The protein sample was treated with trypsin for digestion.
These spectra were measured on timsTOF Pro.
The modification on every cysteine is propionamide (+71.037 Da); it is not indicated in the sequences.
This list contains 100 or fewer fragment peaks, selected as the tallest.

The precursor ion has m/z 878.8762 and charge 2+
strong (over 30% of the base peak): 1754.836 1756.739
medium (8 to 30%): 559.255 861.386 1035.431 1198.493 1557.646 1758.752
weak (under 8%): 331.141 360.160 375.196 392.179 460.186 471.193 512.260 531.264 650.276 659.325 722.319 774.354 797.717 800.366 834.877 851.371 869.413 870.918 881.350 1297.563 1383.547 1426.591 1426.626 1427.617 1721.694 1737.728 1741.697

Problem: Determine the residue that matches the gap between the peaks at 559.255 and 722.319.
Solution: Delta = 163.064; match: tyrosine (Y) (residue mass 163.063).

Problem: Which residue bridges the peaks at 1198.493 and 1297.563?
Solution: A gap of 99.070 fits valine (V), residue mass 99.068.

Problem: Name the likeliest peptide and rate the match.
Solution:
  AQMEVYCSDFHAER [0.99]

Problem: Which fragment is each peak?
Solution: 331.141 is b3, 360.160 is int MEV, 375.196 is y3, 392.179 is int EVY, 460.186 is b4, 512.260 is y4, 559.255 is b5, 659.325 is y5, 722.319 is b6, 774.354 is y6, 861.386 is y7, 1035.431 is y8, 1198.493 is y9, 1297.563 is y10, 1557.646 is y12, 1756.739 is p

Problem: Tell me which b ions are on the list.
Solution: b3, b4, b5 and b6.

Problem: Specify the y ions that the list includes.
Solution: y3, y4, y5, y6, y7, y8, y9, y10 and y12.